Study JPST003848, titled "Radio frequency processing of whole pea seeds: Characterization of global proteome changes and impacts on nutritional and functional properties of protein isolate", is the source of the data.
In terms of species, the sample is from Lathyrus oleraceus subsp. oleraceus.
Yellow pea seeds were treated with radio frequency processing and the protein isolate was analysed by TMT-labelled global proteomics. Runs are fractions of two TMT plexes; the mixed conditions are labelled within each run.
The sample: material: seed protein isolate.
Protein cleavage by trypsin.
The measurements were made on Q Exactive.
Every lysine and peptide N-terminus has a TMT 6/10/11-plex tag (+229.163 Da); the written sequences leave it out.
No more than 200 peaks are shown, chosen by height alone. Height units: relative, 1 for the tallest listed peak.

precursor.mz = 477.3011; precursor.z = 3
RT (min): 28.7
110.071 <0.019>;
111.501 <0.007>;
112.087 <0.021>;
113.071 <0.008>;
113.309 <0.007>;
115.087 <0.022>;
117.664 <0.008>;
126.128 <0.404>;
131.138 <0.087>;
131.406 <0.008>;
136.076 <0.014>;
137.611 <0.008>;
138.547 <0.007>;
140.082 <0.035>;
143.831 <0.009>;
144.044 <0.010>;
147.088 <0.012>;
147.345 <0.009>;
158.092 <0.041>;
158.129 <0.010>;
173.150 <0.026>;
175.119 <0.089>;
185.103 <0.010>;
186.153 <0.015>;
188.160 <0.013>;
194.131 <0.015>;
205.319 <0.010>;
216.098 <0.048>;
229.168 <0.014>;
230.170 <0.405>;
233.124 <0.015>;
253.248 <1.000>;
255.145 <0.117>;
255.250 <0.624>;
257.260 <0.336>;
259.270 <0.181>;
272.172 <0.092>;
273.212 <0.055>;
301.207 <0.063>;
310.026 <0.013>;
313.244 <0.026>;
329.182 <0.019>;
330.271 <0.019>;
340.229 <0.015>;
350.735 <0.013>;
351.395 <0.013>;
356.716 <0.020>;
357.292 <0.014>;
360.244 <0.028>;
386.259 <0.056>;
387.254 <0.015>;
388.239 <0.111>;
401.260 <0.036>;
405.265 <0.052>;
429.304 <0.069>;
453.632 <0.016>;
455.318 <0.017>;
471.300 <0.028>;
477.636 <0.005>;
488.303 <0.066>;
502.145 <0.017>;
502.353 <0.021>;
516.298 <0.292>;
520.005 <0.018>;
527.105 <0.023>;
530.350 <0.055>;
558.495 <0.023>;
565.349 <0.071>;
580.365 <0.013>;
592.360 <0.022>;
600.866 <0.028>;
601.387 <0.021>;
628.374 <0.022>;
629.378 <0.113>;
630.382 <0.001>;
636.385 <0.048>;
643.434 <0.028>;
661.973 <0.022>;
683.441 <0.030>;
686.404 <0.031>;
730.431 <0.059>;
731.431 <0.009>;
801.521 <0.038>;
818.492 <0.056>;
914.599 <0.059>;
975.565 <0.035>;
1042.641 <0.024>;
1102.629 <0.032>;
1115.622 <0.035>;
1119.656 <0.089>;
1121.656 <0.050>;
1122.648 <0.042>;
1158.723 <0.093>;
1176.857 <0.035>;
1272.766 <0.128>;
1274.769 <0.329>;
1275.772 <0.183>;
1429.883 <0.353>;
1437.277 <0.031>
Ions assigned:
112.087 → imm(R-NH3)
126.128 → reporter ion
131.138 → reporter ion
158.092 → y1-NH3
175.119 → y1
230.170 → whole tag
255.145 → y2-NH3
272.172 → y2
273.212 → a1
301.207 → b1
329.182 → internal SQL
350.735 → y4^2+
360.244 → a2
388.239 → b2
401.260 → y5^2+
471.300 → parent-H2O^3+
488.303 → a3
516.298 → b3
530.350 → internal TAK
565.349 → y8^2+
601.387 → a4
629.378 → b4
630.382 → b4 13C
643.434 → internal LTAK
683.441 → y4-NH3
730.431 → b5
731.431 → b5 13C
801.521 → y5
914.599 → y6
1158.723 → b7
1429.883 → parent
Top candidate: ASQLTAKPR (99%)
PTMs: only the fixed ones | Formula: C57[13C]8H114N16[15N]2O17 | Precursor mass error: -0.3 ppm | Intensity explained: 41% | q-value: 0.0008 | Neutral mass: 1428.881 Da